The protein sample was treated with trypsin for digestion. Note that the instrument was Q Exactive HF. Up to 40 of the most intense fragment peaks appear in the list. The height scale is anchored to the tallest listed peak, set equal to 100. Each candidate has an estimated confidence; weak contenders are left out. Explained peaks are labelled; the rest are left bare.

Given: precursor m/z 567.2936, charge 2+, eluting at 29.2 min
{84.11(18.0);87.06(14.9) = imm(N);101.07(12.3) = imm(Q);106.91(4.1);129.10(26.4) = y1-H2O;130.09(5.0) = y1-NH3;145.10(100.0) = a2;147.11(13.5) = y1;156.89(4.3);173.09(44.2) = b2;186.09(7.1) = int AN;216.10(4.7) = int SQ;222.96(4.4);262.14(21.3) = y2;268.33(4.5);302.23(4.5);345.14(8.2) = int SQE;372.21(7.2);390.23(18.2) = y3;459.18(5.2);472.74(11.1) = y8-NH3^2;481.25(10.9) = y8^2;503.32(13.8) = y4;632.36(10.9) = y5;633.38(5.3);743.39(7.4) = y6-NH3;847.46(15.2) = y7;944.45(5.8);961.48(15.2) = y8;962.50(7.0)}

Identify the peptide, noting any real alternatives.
{"TANSQELKDK": "firm, 99%"}

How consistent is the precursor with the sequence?
Calculated m/z 567.2935 implies an error of +0.2 ppm.

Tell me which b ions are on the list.
b2.

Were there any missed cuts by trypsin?
1, on the C-terminal side of K8.